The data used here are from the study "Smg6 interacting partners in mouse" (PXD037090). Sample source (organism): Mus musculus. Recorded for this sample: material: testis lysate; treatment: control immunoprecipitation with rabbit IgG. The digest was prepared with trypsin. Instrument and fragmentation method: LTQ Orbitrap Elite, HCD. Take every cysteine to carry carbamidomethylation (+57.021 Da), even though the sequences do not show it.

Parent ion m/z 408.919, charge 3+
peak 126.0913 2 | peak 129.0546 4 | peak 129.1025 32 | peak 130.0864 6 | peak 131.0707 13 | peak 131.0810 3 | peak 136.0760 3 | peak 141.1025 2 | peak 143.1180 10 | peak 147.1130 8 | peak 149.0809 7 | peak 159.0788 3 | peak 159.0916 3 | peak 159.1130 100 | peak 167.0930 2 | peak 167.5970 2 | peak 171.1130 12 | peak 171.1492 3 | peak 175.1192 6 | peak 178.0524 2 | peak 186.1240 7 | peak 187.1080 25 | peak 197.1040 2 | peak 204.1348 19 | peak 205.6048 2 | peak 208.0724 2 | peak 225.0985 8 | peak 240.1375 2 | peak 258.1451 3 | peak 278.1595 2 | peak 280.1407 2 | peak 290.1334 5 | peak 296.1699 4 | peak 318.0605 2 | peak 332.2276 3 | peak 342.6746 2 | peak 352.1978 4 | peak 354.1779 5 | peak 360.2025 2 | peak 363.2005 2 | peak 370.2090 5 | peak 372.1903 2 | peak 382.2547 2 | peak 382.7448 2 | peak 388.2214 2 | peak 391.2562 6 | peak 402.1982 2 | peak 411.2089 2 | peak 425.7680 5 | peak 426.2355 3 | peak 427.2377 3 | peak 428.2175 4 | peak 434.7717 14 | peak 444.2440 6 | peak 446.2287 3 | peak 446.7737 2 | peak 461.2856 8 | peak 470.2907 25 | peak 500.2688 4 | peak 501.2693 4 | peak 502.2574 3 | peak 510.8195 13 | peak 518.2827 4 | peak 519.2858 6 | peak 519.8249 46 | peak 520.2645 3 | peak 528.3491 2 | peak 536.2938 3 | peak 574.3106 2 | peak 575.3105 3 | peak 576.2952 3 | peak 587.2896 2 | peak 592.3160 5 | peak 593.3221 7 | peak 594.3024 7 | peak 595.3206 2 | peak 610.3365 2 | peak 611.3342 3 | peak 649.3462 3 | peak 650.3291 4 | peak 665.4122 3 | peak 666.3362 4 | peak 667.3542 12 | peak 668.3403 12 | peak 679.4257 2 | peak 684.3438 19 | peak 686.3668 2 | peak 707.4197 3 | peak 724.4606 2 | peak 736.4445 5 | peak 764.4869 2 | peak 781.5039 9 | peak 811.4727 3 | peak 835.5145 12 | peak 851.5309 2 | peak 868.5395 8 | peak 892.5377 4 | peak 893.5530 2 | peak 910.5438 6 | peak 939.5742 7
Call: SVVASPRPVKGK (0.99)
Formula: C54H97N17O15
Calculated mass: 1223.7350 Da
Explained intensity: 56%
Bond coverage: 8 of 11
Protein: Testicular spindle-associated protein SHCBP1L (Shcbp1l, Q3TTP0)
Species: Mus musculus
Residues whose order the peaks leave open: S1-V2, P6-R7, P8-V9
Fragment assignments:
147.1130,y(1)
204.1348,y(2)
332.2276,y(3)
528.3491,y(5)
781.5039,y(7)
391.2562,y(7)++
868.5395,y(8)
434.7717,y(8)++
939.5742,y(9)
470.2907,y(9)++
519.8249,y(10)++
187.1080,b(2)
444.2440,b(5)
129.1025,y(1)-H2O
130.0864,y(1)-NH3
186.1240,y(2)-H2O
382.7448,y(7)-NH3++
425.7680,y(8)-H2O++
461.2856,y(9)-H2O++
510.8195,y(10)-H2O++
426.2355,b(5)-H2O
159.1130,a(2)
143.1180,int(VA-CO)
171.1130,int(VA)
258.1451,int(VAS)